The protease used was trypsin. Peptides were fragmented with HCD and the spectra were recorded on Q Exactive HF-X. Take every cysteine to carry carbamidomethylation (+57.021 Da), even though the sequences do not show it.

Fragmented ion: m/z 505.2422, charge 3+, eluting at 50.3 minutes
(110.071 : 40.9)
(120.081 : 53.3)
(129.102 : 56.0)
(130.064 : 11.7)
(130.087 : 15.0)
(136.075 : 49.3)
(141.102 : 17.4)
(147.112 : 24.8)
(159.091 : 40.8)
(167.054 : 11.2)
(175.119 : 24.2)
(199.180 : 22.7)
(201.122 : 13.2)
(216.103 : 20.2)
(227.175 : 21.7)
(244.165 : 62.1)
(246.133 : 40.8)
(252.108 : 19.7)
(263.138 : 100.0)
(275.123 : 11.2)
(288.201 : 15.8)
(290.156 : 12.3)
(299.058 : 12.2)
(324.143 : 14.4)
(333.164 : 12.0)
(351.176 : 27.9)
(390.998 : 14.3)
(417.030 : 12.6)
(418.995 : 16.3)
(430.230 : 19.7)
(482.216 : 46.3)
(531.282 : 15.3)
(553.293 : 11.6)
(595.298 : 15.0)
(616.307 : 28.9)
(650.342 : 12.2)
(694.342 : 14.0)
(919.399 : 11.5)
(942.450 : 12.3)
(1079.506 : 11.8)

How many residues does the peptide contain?
13 residues long.

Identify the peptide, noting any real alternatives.
1) HNVMISSEWGEPK [99%]

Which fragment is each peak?
244.165: y2
129.102: y1-H2O
482.216: b4
110.071: imm H
159.091: imm W
616.307: y5
351.176: b3
147.112: y1
430.230: y4
252.108: b2
130.087: y1-NH3
595.298: b5
333.164: b3-H2O

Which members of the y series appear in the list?
y1, y2, y4 and y5.

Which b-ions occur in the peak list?
b2, b3, b4 and b5.

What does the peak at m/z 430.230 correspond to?
The peak at m/z 430.230 belongs to y4, i.e. the last 4 residues (GEPK), charge 1+.

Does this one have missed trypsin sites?
No.